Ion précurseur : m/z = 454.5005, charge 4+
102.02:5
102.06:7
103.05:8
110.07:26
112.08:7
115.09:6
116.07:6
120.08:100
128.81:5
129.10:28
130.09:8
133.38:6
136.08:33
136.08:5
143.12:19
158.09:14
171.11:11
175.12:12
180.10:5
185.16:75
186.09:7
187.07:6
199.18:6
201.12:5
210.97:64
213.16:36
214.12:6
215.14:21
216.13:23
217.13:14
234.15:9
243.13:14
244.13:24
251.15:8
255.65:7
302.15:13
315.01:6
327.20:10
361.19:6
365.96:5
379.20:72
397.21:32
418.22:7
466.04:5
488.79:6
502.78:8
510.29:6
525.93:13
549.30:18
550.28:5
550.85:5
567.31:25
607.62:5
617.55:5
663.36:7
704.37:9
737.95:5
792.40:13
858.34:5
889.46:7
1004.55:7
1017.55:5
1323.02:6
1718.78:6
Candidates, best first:
  LVNAGAVHLEPFGIYSK (fairly confident)
Mods: none; Formula: C85H131N21O23; Calculated mass: 1813.9727 Da; Intensity explained: 67%; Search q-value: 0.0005; Organism: Bacillus subtilis; Order not shown by the fragments: L1-V2, A4-E10, P11-F12, S16-K17
Fragment matches:
imm(E)	102.06
imm(H)	110.07
imm(F)	120.08
y1-H2O	129.10
y1-NH3	130.09
imm(Y)	136.08
internal-AV-CO	143.12
internal-NA-CO	158.09
internal-AV	171.11
a2	185.16
internal-NA	186.09
b2	213.16
internal-VN	214.12
internal-LE-CO	215.14
y2-H2O	216.13
y2	234.15
internal-LE	243.13
internal-HL	251.15
y4++	255.65
internal-PFG	302.15
b3	327.20
y3-H2O	379.20
y3	397.21
b10++	502.78
y4	510.29
y5-H2O	549.30
y5	567.31
b10	1004.55

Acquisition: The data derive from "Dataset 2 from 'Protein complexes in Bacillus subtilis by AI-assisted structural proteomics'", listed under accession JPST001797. Species of origin: Bacillus subtilis subsp. subtilis str. 168. Protease for the digest: trypsin. For these measurements the instrument was Q Exactive HF.